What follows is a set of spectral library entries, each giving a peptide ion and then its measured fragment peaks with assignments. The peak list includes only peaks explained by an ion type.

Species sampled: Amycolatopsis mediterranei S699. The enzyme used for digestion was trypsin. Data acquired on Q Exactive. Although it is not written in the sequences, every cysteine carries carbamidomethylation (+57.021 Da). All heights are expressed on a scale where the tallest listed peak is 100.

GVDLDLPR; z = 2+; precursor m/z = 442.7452
70.066  16 [immonium P]
72.081  42 [immonium V]
86.097  44 [immonium L/I]
112.087  1 [immonium R-NH3]
129.102  100 [a2]
157.097  24 [b2]
175.119  14 [y1]
201.123  12 [int DL-CO]
229.118  4 [int DL]
255.145  9 [y2-NH3]
272.123  14 [b3]
272.171  9 [y2]
344.144  2 [int DLD]
385.254  26 [y3]
433.742  1 [p-H2O^2+]
500.282  26 [y4]
613.365  15 [y5]
728.392  37 [y6]
Reliability: 99%

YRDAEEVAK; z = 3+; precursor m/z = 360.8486
84.045  84 [immonium E-H2O]
84.081  68 [immonium K-NH3]
102.055  92 [immonium E]
129.102  100 [y1-H2O]
130.086  44 [y1-NH3]
136.076  77 [immonium Y]
147.112  95 [y1]
200.138  15 [y2-H2O]
201.122  33 [y2-NH3]
218.102  21 [b3^2+]
218.150  83 [y2]
303.145  14 [b2-NH3]
317.218  32 [y3]
320.170  14 [b2]
343.169  10 [int RDA]
428.248  30 [y4-H2O]
435.197  71 [b3]
446.262  29 [y4]
478.239  23 [a4]
506.235  64 [b4]
557.287  12 [y5-H2O]
607.283  15 [a5]
635.279  30 [b5]
764.314  20 [b6]
Reliability: 99%